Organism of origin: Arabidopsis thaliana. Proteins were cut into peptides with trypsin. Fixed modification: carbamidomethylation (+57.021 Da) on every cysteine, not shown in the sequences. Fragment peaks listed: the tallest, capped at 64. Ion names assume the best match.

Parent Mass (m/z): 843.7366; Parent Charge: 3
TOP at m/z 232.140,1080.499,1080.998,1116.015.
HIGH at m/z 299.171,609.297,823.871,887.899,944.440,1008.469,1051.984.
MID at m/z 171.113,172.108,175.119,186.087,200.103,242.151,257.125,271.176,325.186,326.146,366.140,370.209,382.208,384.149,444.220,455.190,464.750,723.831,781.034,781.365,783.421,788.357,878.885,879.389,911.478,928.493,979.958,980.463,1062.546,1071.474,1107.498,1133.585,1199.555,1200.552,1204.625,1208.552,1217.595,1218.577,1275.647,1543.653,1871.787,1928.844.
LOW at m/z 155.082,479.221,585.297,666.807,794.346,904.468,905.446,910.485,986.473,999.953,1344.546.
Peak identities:
175.119  y1
232.140  y2
444.220  y4
928.493  y8
464.750  y8(2+)
1217.595  y11
609.297  y11(2+)
666.807  y12(2+)
723.831  y13(2+)
788.357  y14(2+)
823.871  y15(2+)
887.899  y16(2+)
944.440  y17(2+)
979.958  y18(2+)
1008.469  y19(2+)
1051.984  y20(2+)
1080.499  y21(2+)
1116.015  y22(2+)
1208.552  y24(2+)
171.113  b2
299.171  b3
370.209  b4
910.485  y8-H2O
911.478  y8-NH3
1200.552  y11-NH3
878.885  y16-H2O(2+)
879.389  y16-NH3(2+)
999.953  y19-NH3(2+)
1107.498  y22-NH3(2+)
271.176  a3
172.108  int QA-CO
186.087  int GQ
200.103  int QA
242.151  int LQ
257.125  int GQA
980.463  y18(2+)+i
1080.998  y21(2+)+i
Suggested sequence: IGQAGSGALQAENDSSDQSIRPN(+0.98)GR [very high]
Monoisotopic mass: 2528.1851 Da; Explained intensity: 81%; Bond coverage: 18 of 24; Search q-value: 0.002; Taxon: Arabidopsis thaliana; Stretches of unproven order: S15-D17, Q18-R21, P22-N23